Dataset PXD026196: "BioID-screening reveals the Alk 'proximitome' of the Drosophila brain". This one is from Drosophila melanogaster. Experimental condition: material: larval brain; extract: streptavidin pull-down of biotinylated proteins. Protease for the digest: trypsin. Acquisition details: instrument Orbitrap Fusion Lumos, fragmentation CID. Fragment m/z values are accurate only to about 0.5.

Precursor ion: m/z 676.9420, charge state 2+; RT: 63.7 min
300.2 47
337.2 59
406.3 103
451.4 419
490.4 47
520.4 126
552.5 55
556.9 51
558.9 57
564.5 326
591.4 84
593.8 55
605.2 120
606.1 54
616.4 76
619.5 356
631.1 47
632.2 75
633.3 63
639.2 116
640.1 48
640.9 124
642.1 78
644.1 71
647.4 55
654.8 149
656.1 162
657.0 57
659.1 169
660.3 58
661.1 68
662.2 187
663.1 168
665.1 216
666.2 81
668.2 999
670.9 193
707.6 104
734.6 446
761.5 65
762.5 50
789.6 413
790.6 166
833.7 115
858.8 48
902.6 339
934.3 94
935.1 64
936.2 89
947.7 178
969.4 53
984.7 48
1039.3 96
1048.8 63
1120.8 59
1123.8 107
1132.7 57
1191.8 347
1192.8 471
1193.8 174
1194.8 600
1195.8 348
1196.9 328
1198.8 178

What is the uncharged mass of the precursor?
Taking the proton mass 1.00728 off the m/z and then multiplying by 2 gives 1351.869 Da.

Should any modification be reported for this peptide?
Yes. Modification entry: a TMTpro tag on the N-terminus and a TMTpro tag on K7.

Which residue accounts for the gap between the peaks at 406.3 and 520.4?
The gap is 114.1, which matches asparagine (N), residue mass 114.0.

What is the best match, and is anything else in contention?
[TMTpro]-TNVGILK[TMTpro]
P(correct): 90%

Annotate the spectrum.
451.4 y1, 564.5 y2, 734.6 y4, 833.7 y5, 947.7 y6, 406.3 b1, 520.4 b2, 619.5 b3, 789.6 b5, 902.6 b6, 591.4 a3, 761.5 a5, 668.2 parent-H2O++, 790.6 b5 isotope